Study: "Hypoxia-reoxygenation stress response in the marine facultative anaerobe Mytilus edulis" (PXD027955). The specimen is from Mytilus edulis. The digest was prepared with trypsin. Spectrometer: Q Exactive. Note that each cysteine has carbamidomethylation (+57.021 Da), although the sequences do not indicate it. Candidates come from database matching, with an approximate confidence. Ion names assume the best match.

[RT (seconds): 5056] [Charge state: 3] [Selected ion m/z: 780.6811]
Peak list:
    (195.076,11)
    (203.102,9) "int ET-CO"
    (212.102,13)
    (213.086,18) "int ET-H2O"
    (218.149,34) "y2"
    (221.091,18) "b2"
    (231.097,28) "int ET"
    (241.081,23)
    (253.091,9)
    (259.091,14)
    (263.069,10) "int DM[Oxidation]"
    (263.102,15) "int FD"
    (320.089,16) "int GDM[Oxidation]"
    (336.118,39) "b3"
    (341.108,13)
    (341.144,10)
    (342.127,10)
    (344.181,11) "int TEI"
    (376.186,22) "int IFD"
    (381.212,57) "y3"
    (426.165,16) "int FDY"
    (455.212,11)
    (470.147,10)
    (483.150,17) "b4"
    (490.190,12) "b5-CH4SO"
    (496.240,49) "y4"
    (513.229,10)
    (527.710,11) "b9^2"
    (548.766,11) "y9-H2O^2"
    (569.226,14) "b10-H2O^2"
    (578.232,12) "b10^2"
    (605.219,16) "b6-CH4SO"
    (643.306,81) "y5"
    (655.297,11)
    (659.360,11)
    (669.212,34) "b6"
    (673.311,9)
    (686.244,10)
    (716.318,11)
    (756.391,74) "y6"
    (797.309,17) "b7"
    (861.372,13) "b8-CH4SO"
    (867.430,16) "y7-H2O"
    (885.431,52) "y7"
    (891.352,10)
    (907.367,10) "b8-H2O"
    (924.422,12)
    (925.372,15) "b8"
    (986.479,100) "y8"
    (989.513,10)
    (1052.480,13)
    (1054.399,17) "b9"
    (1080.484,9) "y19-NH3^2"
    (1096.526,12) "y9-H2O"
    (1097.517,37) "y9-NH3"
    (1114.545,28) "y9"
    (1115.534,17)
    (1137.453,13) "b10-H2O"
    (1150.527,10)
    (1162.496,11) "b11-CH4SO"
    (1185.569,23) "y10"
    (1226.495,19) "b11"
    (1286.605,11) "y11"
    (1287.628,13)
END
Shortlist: {"YGDM[Oxidation]ADKQETAQTEIFDYAK": "firm, 99%"}
Mods: oxidation on M4
Matched intensity: 79%
Precursor neutral mass: 2339.021 Da
Order not shown by the fragments: Y1-G2, A5-D6, A19-K20